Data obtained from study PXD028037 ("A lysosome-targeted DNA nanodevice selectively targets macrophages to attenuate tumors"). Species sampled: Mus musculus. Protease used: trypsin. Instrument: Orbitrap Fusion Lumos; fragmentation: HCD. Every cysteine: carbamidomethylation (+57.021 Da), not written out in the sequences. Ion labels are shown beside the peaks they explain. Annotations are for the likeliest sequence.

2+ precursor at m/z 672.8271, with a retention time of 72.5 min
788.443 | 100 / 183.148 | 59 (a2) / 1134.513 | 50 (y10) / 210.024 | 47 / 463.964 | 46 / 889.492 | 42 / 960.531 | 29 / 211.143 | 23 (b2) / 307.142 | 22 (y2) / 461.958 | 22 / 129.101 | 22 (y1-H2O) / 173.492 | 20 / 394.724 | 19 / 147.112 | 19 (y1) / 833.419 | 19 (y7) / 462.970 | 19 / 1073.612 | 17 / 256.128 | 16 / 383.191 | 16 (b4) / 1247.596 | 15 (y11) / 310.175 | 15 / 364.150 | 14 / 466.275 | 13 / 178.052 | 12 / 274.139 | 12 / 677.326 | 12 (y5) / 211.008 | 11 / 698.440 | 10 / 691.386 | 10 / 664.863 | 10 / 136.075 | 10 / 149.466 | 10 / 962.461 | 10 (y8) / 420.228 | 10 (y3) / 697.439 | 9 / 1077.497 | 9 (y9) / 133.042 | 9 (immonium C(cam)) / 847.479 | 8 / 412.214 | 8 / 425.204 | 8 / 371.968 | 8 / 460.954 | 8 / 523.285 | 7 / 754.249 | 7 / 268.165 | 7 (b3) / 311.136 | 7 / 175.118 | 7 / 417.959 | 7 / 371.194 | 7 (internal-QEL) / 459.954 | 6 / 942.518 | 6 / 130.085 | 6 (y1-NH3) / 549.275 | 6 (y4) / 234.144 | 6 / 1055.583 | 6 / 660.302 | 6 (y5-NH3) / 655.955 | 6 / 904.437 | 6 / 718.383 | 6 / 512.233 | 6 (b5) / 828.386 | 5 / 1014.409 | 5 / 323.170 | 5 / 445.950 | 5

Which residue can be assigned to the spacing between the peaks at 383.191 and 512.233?
It works out to 129.042, which fits glutamate (E) (residue mass 129.043).

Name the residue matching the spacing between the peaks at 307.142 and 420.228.
Gap 113.086: leucine or isoleucine (L/I), residue mass 113.084.

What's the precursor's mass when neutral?
First m/z − 1.00728, then × 2: 1343.640 Da.

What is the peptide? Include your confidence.
1. PLGDEGVQELCK 99%

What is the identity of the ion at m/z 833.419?
Ion y7 is the peak at m/z 833.419: the last 7 residues (GVQELCK), charge 1+.

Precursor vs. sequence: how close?
m/z (calc) = 672.8268; error = +0.4 ppm.

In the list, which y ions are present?
y1, y2, y3, y4, y5, y7, y8, y9, y10 and y11.